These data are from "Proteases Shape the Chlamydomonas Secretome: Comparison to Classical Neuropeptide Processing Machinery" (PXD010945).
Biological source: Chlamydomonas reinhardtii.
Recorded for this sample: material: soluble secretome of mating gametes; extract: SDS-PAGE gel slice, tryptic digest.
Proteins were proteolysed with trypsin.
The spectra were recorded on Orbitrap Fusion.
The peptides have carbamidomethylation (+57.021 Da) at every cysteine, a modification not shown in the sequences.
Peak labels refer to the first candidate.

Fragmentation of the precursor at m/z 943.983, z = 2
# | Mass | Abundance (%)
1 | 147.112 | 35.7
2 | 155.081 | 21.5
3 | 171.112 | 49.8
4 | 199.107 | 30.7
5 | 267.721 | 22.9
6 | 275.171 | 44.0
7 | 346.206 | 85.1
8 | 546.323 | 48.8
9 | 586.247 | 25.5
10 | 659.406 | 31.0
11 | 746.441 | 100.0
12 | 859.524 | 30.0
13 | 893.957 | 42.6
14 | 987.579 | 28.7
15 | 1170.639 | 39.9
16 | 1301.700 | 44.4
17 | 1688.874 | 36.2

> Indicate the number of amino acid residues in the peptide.
Residue count: 19.

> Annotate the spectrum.
y1 +K (147.112), y3 +GA (275.171), y4 +A (346.206), y6 +SL (546.323), y7 +L (659.406), y8 +S (746.441), y9 +L (859.524), y10 +Q (987.579), b2 +TP (199.107), b7 (586.247), a2 (171.112), internal PG (155.081)

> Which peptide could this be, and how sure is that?
TPGSGADWQQLSLSLAGAK (99%)

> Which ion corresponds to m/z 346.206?
m/z 346.206 is labelled y4, which refers to the last 4 residues (AGAK), charge 1+.